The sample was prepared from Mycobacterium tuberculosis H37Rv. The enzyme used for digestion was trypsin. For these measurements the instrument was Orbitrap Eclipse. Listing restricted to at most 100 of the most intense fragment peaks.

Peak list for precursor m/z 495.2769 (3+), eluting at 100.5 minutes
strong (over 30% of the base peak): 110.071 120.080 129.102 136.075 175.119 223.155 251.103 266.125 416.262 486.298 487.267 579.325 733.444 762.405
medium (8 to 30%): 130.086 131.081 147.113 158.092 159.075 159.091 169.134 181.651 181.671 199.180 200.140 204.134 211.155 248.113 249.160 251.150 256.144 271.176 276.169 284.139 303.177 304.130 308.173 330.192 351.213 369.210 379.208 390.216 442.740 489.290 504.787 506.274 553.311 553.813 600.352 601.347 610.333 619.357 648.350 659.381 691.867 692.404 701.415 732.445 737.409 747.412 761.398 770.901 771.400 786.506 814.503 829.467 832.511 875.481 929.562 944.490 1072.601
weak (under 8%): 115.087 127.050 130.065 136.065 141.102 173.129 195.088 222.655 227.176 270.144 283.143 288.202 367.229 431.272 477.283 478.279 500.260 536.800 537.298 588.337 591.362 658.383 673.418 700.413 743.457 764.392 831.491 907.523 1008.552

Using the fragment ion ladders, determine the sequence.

Neutral precursor mass: 1482.809 Da, from m/z 495.2769 at charge 3+.

Stepping through the y ions from the C-terminus, beginning from water plus a proton (19.018):
y1 147.113: +128.095 = K
y2 204.134: +57.021 = G
y3 390.216: +186.082 = W
y4 487.267: +97.051 = P
y5 600.352: +113.085 = L/I
y6 737.409: +137.057 = H
y8 907.523: +170.114 = a gap consistent with A + V, or G + L/I
y9 1008.552: +101.029 = T
Beyond the last y ion, up to the whole peptide (MH+): 475.26 = a gap (residues unknown)

For the b series, read from the N-terminus and start from a proton (1.007):
b ion 266.125: +265.118 = a gap consistent with H + Q
b ion 379.208: +113.083 = L/I
b ion 648.350: +269.142 = a gap (residues unknown)
b ion 747.412: +99.062 = V

From b 379.208, y 1008.552 and the neutral mass: 97.06 = P
From b 648.350, y 907.523 and the neutral mass: 71.05 = A

Putting the steps together: <265.118>LPTAVHLPWGK. This is not a full sequence. Leu and Ile weigh the same, so both are written L.

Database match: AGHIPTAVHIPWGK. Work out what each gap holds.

AGH accounts for the 265.118 gap (calc. 265.117).
The peptide's calculated mass is 1482.810 Da.

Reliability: firm, 99%
Peak identities:
- 110.071: immonium H
- 129.102: y1-H2O+
- 130.086: y1-NH3+
- 147.113: y1+
- 159.091: immonium W
- 204.134: y2+
- 248.113: b3-H2O+
- 266.125: b3+
- 270.144: internal PTA
- 308.173: internal GHI
- 351.213: a4+
- 369.210: y6++
- 379.208: b4+
- 390.216: y3+
- 442.740: b9++
- 487.267: y4+
- 504.787: y9++
- 506.274: internal PTAVH
- 553.311: y10++
- 553.813: y10++ 13C
- 600.352: y5+
- 601.347: y11-NH3++
- 619.357: internal PTAVHI
- 648.350: b7+
- 737.409: y6+
- 747.412: b8+
- 907.523: y8+
- 1008.552: y9+
Likely also present: TGDYGTYFKDHLYIAGR, charge 4, m/z 494.99; its peaks: b2+ 159.075, y1+ 175.119, y3+ 303.177, y4+ 416.262, y5+ 579.325, y6+ 692.404, y7+ 829.467, y8+ 944.490